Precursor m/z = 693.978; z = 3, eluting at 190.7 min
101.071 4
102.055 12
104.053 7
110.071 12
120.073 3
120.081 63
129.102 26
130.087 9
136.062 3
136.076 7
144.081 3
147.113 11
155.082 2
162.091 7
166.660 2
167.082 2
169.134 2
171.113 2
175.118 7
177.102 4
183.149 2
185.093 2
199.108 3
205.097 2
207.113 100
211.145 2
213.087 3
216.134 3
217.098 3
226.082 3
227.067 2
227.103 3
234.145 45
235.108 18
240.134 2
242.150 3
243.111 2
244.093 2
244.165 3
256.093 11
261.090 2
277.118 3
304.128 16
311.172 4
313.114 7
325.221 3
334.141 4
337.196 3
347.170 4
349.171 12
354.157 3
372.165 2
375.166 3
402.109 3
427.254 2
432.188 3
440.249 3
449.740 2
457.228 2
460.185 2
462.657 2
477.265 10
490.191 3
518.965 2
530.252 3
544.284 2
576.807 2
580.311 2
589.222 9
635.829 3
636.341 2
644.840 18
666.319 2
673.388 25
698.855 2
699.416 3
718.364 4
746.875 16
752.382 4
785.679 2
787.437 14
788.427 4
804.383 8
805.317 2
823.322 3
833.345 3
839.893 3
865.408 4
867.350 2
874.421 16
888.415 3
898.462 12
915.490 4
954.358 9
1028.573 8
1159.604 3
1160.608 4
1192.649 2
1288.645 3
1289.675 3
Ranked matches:
1) SFS(+79.97)ADGFEMLQNPVKDSK (prob. 99%)
PTMs: phosphorylation on S3
Molecular formula: C87H135N22O33PS
Monoisotopic mass: 2078.9020 Da
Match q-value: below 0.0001
Organism: Homo sapiens
Measured neutral mass: 2078.912 Da
Assigned peaks: 101.07 immonium Q; 102.06 immonium E; 104.05 immonium M; 120.08 immonium F; 129.10 y1-H2O; 130.09 y1-NH3; 147.11 y1; 177.10 internal-GF-CO; 205.10 internal-GF; 207.11 a2; 216.13 y2-H2O; 217.10 b2-H2O; 234.15 y2; 235.11 b2; 242.15 internal-LQ; 244.09 internal-ADG; 261.09 internal-EM; 277.12 internal-FE; 304.13 b3-H3PO4; 311.17 internal-NPV; 325.22 internal-PVK; 334.14 internal-GFE; 337.20 y6 2+; 349.17 y3; 375.17 b4-H3PO4; 402.11 b3; 440.25 internal-PVKD; 449.74 y8-NH3 2+; 477.27 y4; 490.19 b5-H3PO4; 580.31 y10 2+; 635.83 y11-H2O 2+; 644.84 y11 2+; 673.39 y6; 718.36 y12 2+; 746.88 y13 2+; 787.44 y7; 804.38 y14 2+; 823.32 b8-H3PO4; 839.89 y15 2+; 874.42 y16-H3PO4 2+; 898.46 y8-NH3; 915.49 y8; 954.36 b9-H3PO4; 1028.57 y9; 1159.60 y10; 1160.61 y10 isotope; 1288.65 y11

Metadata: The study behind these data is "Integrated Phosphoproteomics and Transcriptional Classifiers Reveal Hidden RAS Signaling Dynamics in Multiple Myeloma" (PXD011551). The sample material stems from Homo sapiens. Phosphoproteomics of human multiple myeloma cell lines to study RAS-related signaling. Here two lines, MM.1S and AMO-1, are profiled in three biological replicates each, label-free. Conditions of this sample: health: multiple myeloma; strain: AMO-1; extract: phosphopeptide enrichment (Fe3+-IMAC). Cleavage enzyme: trypsin. Run on Q Exactive Plus, fragmented with HCD.